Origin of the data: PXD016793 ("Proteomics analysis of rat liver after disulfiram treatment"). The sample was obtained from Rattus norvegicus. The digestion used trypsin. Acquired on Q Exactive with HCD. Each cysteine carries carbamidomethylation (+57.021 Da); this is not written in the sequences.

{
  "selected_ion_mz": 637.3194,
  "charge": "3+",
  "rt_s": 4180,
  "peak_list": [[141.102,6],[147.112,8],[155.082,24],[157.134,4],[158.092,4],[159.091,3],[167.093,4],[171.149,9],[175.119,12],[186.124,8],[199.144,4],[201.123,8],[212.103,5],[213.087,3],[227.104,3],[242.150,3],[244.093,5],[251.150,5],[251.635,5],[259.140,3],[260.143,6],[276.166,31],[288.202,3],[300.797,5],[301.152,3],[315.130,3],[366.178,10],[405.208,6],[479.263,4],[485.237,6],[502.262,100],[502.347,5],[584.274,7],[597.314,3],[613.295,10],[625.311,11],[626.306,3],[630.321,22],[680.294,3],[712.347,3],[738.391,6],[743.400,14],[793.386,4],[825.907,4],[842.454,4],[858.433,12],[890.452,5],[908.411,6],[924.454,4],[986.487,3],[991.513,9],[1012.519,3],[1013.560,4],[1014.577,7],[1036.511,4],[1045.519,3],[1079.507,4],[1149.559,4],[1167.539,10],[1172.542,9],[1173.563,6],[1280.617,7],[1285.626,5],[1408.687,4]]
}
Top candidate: MKDLHLGEQDLQPETR
Est. probability: 0.99
Other candidates: none in contention
PTMs: none | Chemical formula: C80H132N24O28S | Error: +0.0 ppm | Precursor neutral mass: 1908.936 Da
Assigned peaks: 502.262 y(4), 276.166 y(2), 630.321 y(5), 743.400 y(6), 858.433 y(7), 175.119 y(1), 625.311 b(5), 366.178 int. DLH, 1167.539 b(10), 613.295 y(5)-NH3, 1172.542 y(10), 1280.617 b(11), 584.274 b(10)++, 485.237 y(4)-NH3, 260.143 b(2), 738.391 b(6), 405.208 y(3), 251.150 int. LH, 1285.626 y(11), 251.635 y(4)++, 244.093 int. QD, 924.454 b(8), 1408.687 b(12), 158.092 y(1)-NH3, 479.263 int. DLHL, 825.907 y(14)++, 242.150 int. LQ, 597.314 a(5), 227.104 int. PE, 315.130 int. GEQ, 986.487 y(8), 259.140 y(2)-NH3